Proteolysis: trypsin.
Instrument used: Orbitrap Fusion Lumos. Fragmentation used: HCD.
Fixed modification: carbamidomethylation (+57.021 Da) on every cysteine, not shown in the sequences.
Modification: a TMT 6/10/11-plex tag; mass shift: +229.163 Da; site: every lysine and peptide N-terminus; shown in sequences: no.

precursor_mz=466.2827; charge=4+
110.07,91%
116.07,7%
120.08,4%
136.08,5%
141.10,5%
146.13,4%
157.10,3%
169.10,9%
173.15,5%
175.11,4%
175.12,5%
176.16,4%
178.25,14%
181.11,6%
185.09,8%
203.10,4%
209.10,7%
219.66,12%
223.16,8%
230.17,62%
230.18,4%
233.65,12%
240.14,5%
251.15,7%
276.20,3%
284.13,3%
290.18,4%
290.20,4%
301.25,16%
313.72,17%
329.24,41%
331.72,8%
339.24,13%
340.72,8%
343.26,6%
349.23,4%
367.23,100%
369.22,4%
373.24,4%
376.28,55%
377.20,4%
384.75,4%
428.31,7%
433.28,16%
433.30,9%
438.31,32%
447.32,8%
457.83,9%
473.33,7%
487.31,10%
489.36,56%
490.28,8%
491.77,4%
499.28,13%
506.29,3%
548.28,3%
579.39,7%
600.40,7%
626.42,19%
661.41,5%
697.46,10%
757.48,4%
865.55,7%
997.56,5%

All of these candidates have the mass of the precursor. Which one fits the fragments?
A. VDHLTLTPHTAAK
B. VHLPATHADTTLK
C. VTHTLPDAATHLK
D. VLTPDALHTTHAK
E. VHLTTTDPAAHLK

Candidate E. Ion types: b and y; matched: 3 for A, 6 for B, 5 for C, 3 for D and 16 for E.

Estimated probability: 99%
Peak labels:
110.07	immonium H
141.10	PA-28 internal
169.10	PA internal
175.11	TT-28 internal
181.11	AH-28 internal
185.09	TT-18 internal
203.10	TT internal
209.10	AH internal
223.16	HL-28 internal
230.17	intact tag
233.65	b2(2+)
240.14	PAA internal
251.15	HL internal
284.13	DPA internal
290.20	b3(2+)
301.25	a1
313.72	y3(2+)
329.24	b1
331.72	b4-18(2+)
340.72	b4(2+)
349.23	y4(2+)
376.28	y1
377.20	PAAH internal
384.75	y5(2+)
433.28	y6(2+)
438.31	a2
489.36	y2
490.28	b7-18(2+)
499.28	b7(2+)
579.39	b3
626.42	y3
697.46	y4
865.55	y6
997.56	b7